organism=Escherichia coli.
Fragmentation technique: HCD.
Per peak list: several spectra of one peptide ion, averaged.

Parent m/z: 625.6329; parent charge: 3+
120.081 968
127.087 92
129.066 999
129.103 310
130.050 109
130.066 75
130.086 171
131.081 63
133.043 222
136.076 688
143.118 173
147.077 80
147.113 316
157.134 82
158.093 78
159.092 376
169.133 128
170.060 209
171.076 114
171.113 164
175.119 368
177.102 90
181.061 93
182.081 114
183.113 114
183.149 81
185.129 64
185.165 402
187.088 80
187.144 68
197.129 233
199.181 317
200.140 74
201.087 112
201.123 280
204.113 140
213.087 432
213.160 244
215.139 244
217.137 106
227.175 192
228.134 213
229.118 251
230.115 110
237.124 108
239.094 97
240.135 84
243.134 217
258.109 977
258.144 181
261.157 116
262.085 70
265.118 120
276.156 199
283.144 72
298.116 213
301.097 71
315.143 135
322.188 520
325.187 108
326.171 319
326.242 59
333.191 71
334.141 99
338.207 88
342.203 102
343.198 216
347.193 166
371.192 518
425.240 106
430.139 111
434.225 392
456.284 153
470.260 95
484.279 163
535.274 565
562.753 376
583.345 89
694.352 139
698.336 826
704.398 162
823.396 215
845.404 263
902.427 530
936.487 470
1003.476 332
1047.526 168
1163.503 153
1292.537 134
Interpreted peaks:
| m/z | ion |
|---|---|
| 120.081 | immonium F |
| 129.066 | b2 |
| 129.103 | y1-H2O |
| 130.066 | y2-NH3++ |
| 130.086 | y1-NH3 |
| 133.043 | immonium C(cam) |
| 136.076 | immonium Y |
| 147.113 | y1 |
| 185.165 | int(IV-CO) |
| 199.181 | int(II-CO) |
| 201.087 | int(AE) |
| 201.123 | int(VE-CO) |
| 213.160 | int(IV) |
| 215.139 | int(EI-CO) |
| 227.175 | int(II) |
| 229.118 | int(VE) |
| 230.115 | a3 |
| 237.124 | int(YT-CO) |
| 243.134 | int(EI) |
| 258.109 | b3 |
| 258.144 | y2-H2O |
| 262.085 | int(C[Carbamidomethyl]T) |
| 265.118 | int(YT) |
| 276.156 | y2 |
| 326.242 | int(IIV) |
| 342.203 | int(IVE) |
| 343.198 | a4 |
| 347.193 | y3 |
| 371.192 | b4 |
| 434.225 | y4 |
| 456.284 | a5 |
| 484.279 | b5 |
| 535.274 | y5 |
| 583.345 | b6 |
| 698.336 | y6 |
| 845.404 | y7 |
| 902.427 | y8 |
| 1003.476 | y9 |
| 1163.503 | y10 |
| 1292.537 | y11 |
Call: GAEIIVEC[Carbamidomethyl]TGFYTSAEK, probability 0.99
Modifications: carbamidomethylation on C8; Matched intensity: 62%; Order taken from the database: G1-A2